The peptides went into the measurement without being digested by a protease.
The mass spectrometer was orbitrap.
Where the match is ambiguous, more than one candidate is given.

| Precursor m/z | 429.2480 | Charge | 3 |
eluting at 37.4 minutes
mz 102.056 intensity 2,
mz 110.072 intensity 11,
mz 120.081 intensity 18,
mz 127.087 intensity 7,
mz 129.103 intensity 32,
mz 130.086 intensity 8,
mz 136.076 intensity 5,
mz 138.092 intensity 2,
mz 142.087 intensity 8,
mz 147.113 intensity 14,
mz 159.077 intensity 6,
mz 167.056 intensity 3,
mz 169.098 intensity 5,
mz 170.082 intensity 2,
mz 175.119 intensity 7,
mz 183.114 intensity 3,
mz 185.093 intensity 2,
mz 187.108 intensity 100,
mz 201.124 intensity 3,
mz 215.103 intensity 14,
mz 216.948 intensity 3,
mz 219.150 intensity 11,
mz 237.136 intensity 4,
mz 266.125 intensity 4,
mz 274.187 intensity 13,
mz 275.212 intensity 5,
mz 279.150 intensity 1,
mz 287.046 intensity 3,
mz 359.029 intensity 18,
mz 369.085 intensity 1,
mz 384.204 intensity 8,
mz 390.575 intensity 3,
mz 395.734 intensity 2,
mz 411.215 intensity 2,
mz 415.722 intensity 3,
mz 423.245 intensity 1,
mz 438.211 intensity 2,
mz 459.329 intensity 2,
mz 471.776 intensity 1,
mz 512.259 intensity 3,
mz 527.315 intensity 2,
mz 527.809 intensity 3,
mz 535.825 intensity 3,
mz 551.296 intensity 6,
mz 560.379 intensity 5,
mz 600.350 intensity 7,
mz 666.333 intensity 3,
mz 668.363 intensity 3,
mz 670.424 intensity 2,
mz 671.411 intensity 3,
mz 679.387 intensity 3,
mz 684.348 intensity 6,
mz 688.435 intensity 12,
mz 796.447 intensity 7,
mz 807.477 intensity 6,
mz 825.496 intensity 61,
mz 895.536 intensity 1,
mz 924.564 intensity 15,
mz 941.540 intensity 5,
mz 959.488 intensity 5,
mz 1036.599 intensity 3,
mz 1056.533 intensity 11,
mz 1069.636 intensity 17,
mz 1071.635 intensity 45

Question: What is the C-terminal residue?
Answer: K (lysine).

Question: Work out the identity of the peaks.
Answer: 147.113: y1 +K, 275.212: y2 +K, 459.329: y4 +AI, 560.379: y5 +T, 688.435: y6 +Q, 825.496: y7 +H, 924.564: y8 +V, 1071.635: y9 +F, 215.103: b2 +DV, 129.103: y1-18, 130.086: y1-17, 670.424: y6-18, 671.411: y6-17, 807.477: y7-18, 527.315: y9-18(2+), 527.809: y9-17(2+), 187.108: a2, 423.245: prec-18(3+), 237.136: int VH, 266.125: int HQ, 384.204: int FVH, 438.211: int HQTA, 512.259: int FVHQ, 110.072: Imm-H, 120.081: Imm-F

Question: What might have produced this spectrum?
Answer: DVFVHQTAIKK, probability 99%